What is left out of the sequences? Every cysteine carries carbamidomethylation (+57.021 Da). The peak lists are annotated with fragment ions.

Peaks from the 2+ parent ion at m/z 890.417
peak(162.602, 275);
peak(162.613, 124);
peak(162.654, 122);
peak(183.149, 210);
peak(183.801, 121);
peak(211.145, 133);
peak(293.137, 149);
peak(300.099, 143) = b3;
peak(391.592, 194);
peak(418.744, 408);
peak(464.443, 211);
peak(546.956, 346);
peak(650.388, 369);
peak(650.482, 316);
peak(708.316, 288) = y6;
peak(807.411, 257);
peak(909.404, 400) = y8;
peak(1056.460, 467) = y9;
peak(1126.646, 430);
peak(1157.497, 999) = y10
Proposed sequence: [Gln->pyro-Glu]-QGMLPLTFSNPADYDK, strong, 90%
Calculated monoisotopic mass: 1778.8185 Da
Matched intensity: 39%
Backbone bonds with an ion: 5 of 15
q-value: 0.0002
Source protein: Aconitate hydratase, mitochondrial (aco2, A0A6P6QGZ8)
Measured neutral mass: 1778.819 Da

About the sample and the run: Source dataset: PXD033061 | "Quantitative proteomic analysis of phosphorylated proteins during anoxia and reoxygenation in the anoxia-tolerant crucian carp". Species of origin: Carassius carassius. Sample conditions: material: brain; extract: phosphopeptides (TiO2 enrichment). For digestion, trypsin was used. Which instrument? Q Exactive.